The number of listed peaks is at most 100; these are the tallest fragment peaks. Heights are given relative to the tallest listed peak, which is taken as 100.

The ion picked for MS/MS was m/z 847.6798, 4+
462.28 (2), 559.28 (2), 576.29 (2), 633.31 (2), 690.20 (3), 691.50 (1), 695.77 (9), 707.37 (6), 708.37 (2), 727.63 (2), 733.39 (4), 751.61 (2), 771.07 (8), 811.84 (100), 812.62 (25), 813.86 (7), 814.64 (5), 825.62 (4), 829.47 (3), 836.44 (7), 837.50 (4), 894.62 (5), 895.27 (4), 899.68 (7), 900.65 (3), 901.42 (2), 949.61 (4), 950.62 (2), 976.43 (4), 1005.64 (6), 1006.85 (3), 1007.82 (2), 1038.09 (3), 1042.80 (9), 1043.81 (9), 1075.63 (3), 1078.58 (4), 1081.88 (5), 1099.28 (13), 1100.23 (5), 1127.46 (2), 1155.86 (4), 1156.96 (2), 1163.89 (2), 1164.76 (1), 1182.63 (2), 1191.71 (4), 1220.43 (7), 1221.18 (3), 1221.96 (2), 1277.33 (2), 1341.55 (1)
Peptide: (cam)-IVKPNGEKPDEFESGISQALLELEMNSDLK, very low / IVKPNGE(cam)KPDEFESGISQALLELEMNSDLK, very low / IVKPNGEKPD(cam)EFESGISQALLELEMNSDLK, very low / IVKPNGEKPDE(cam)FESGISQALLELEMNSDLK, very low
The doubt is over which residue is modified.
Assignments (best match): [(576.29, "y5"), (695.77, "b19+++"), (707.37, "y6"), (708.37, "y6 isotope"), (771.07, "b13++ or b21+++"), (836.44, "y7"), (837.50, "y7 isotope"), (899.68, "b16++"), (949.61, "y8"), (950.62, "y8 isotope"), (1042.80, "b19++"), (1078.58, "y9"), (1099.28, "b20++"), (1155.86, "b21++"), (1191.71, "y10"), (1220.43, "b22++")]

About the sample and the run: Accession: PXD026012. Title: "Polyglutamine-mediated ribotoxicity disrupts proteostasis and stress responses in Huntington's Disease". Species listed for the study: Homo sapiens and Mus musculus. The sample: method: CID, ion trap MS/MS peak list (MaxQuant). Enzyme used for proteolysis: trypsin. Fragment tolerance: 0.5 m/z.